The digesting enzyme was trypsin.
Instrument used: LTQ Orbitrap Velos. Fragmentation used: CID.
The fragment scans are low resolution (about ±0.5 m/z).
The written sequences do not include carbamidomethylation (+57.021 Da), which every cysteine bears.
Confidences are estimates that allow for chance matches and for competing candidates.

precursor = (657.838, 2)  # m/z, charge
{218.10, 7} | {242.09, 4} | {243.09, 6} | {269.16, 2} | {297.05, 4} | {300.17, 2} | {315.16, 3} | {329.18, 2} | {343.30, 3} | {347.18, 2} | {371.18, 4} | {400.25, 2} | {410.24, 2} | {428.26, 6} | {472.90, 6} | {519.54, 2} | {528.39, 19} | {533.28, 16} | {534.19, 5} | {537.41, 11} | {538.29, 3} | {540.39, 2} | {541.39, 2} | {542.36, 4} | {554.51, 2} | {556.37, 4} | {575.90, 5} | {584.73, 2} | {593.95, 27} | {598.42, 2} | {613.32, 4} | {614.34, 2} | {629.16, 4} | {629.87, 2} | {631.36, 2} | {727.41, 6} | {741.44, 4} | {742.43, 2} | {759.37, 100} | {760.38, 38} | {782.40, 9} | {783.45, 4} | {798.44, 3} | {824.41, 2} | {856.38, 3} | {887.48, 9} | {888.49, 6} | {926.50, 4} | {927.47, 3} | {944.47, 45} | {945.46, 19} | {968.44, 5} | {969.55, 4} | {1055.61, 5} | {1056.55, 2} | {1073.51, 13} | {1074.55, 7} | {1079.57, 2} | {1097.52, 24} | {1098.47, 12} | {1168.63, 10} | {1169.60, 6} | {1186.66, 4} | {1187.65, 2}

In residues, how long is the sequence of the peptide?
12 residues.

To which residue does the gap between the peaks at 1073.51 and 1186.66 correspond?
The peaks are 113.15 apart, matching leucine or isoleucine (L/I) with residue mass 113.08.

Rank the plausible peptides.
GALEGKPEWEAK
Chance of being right: 99%

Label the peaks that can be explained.
218.10 y2; 242.09 b3; 329.18 y3-H2O; 347.18 y3; 371.18 b4; 400.25 a5; 410.24 b5-H2O; 428.26 b5; 472.90 y8²⁺; 528.39 y9-H2O²⁺ or a6; 533.28 y4; 534.19 y4 isotope; 537.41 y9²⁺; 556.37 b6; 593.95 y10²⁺; 741.44 y6-H2O; 759.37 y6; 760.38 y6 isotope; 782.40 b8; 783.45 b8 isotope; 887.48 y7; 888.49 y7 isotope; 926.50 y8-H2O; 944.47 y8; 945.46 y8 isotope; 968.44 b9; 1055.61 y9-H2O; 1073.51 y9; 1074.55 y9 isotope; 1079.57 b10-H2O; 1097.52 b10; 1098.47 b10 isotope; 1168.63 b11 or y10-H2O; 1186.66 y10; 1187.65 y10 isotope